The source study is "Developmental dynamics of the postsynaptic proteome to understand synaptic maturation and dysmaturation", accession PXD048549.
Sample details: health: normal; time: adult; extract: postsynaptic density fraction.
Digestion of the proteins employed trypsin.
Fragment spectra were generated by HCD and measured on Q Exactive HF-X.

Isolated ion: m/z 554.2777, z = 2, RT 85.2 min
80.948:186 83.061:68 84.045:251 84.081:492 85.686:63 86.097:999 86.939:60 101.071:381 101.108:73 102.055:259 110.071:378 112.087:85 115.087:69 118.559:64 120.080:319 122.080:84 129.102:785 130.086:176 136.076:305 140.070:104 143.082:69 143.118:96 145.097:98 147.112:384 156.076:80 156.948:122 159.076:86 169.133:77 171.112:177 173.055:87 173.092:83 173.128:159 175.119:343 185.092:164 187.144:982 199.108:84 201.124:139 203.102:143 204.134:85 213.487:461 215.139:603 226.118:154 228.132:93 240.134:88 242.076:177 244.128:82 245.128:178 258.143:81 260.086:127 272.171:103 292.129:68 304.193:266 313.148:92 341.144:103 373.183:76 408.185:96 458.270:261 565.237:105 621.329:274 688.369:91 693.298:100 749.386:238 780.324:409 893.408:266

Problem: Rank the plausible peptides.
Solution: TLISQC(+58.01)QTR
Chance of being right: 99%

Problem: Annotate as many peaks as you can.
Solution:
84.045  imm Q-NH3
86.097  imm L/I
101.071  imm Q
112.087  imm R-NH3
175.119  y1
187.144  a2
215.139  b2
565.237  y4
693.298  y5
780.324  y6
893.408  y7